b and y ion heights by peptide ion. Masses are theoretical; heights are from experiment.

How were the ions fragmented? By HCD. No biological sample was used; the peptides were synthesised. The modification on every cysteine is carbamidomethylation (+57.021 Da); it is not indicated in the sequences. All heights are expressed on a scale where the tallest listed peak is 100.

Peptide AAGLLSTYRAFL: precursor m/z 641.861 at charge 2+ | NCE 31
[132.102] 3 y1
[143.081] 12 b2
[200.103] 45 b3
[279.170] 4 y2
[313.187] 39 b4
[426.271] 7 b5
[467.261] 2 b9 2+
[502.780] 1 b10 2+
[506.309] 5 y4
[513.303] 2 b6
[669.372] 13 y5
[770.420] 23 y6
[857.452] 100 y7
[933.515] 4 b9
[970.536] 73 y8
[1004.552] 6 b10
[1083.620] 4 y9
[1140.641] 14 y10
[1151.621] 2 b11

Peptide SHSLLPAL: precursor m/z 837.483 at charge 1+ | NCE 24
[225.098] 3 b2
[300.192] 7 y3
[312.130] 4 b3
[413.276] 3 y4
[425.214] 17 b4
[538.298] 100 b5
[635.351] 3 b6
[706.388] 16 b7

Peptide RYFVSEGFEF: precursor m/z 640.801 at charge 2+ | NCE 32
[166.086] 61 y1
[295.129] 7 y2
[320.172] 2 b2
[391.695] 1 b6 2+
[420.206] 4 b7 2+
[467.240] 9 b3
[566.309] 29 b4
[653.341] 14 b5
[782.383] 30 b6
[839.405] 100 b7
[986.473] 64 b8
[1115.516] 47 b9

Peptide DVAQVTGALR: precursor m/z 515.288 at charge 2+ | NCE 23
[175.119] 5 y1
[215.103] 61 b2
[286.140] 28 b3
[288.203] 5 y2
[359.240] 4 y3
[372.722] 14 y7 2+
[408.240] 60 y8 2+
[414.198] 38 b4
[416.262] 32 y4
[457.775] 2 y9 2+
[513.267] 30 b5
[517.309] 100 y5
[614.314] 9 b6
[616.378] 86 y6
[742.373] 2 b8
[744.436] 42 y7
[815.473] 63 y8
[855.457] 2 b9

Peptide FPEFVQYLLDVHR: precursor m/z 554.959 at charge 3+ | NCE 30
[175.119] 12 y1
[206.127] 5 y3 2+
[245.128] 7 b2
[263.640] 5 y4 2+
[312.178] 11 y2
[320.182] 14 y5 2+
[374.171] 18 b3
[376.724] 4 y6 2+
[411.246] 30 y3
[458.256] 4 y7 2+
[521.239] 8 b4
[526.273] 73 y4
[571.819] 4 y9 2+
[620.308] 15 b5
[639.357] 100 y5
[645.354] 6 y10 2+
[709.875] 7 y11 2+
[748.366] 36 b6
[752.441] 32 y6
[758.401] 12 y12 2+
[911.430] 29 b7
[915.505] 26 y7
[1024.514] 6 b8
[1043.563] 9 y8
[1142.632] 3 y9
[1289.700] 2 y10

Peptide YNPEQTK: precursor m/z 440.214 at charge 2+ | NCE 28
[147.113] 3 y1
[248.160] 3 y2
[278.114] 27 b2
[301.661] 20 y5 2+
[358.682] 2 y6 2+
[376.219] 6 y3
[505.262] 4 y4
[602.314] 100 y5
[716.357] 8 y6

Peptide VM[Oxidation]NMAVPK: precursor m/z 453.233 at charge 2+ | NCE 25
[147.113] 6 y1
[244.166] 100 y2
[247.111] 25 b2
[343.234] 8 y3
[361.154] 8 b3
[403.699] 19 y7 2+
[414.271] 9 y4
[492.194] 5 b4
[545.312] 8 y5
[563.232] 22 b5
[659.354] 66 y6
[662.300] 14 b6
[806.390] 31 y7

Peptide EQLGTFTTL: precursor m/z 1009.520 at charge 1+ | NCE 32
[233.150] 28 y2
[258.108] 100 b2
[334.197] 14 y3
[371.193] 22 b3
[428.214] 16 b4
[481.266] 5 y4
[529.262] 26 b5
[639.335] 3 y6
[676.330] 13 b6
[752.419] 12 y7
[777.378] 8 b7
[878.425] 6 b8

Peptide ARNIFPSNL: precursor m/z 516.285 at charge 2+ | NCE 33
[132.102] 14 y1
[228.146] 3 b2
[246.145] 11 y2
[301.674] 2 b5 2+
[333.177] 3 y3
[342.188] 8 b3
[350.200] 1 b6 2+
[430.230] 18 y4
[455.272] 28 b4
[577.298] 2 y5
[602.341] 100 b5
[786.426] 16 b7
[900.469] 16 b8

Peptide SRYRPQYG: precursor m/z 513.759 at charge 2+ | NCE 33
[239.103] 50 y2
[244.140] 20 b2
[330.682] 20 b5 2+
[464.214] 40 y4
[476.243] 10 b7 2+
[563.305] 20 b4
[620.315] 20 y5
[660.358] 20 b5
[783.378] 100 y6